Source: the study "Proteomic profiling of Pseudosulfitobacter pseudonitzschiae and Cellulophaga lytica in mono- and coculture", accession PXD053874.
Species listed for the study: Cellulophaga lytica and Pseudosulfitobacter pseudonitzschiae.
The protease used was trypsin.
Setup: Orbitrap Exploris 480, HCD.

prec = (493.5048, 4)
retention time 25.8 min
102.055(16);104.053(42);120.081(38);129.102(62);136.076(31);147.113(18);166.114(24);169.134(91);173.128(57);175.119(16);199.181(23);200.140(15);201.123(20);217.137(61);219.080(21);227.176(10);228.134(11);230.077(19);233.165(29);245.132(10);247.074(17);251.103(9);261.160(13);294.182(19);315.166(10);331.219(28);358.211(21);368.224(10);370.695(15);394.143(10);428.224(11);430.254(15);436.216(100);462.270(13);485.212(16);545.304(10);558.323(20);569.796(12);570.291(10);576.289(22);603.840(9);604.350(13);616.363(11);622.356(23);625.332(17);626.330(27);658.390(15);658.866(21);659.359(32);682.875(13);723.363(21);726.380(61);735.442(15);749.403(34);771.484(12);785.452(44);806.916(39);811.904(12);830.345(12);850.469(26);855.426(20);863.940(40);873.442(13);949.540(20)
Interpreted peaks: 102.055 = immonium E; 104.053 = immonium M; 120.081 = immonium F; 129.102 = y1-18; 136.076 = immonium Y; 147.113 = y1; 217.137 = a2; 245.132 = b2; 294.182 = y2; 368.224 = y6(2+); 576.289 = y14(3+); 603.840 = y10(2+); 604.350 = y5-18; 622.356 = y5; 658.866 = y11-18(2+); 659.359 = y11-17(2+); 735.442 = y6; 749.403 = y12(2+); 806.916 = y13(2+); 850.469 = y7; 855.426 = y14-17(2+); 863.940 = y14(2+); 949.540 = y8
Call: LMNDYQEKVDLEAKFK (confidence 0.99)
Molecular formula: C88H139N21O28S
Calculated mass: 1969.9819 Da
Precursor mass error: +4.1 ppm
Matched intensity: 40%
Bond coverage: 10 of 15
Source protein: Outer membrane chaperone Skp (OmpH) (Celly_1331, F0RHB7)
Location: 29-44
Species: Cellulophaga lytica
Observed mass: 1969.990 Da
Residues the ladder does not order: L1-M2, Y5-Q6, E7-K8, E12-K14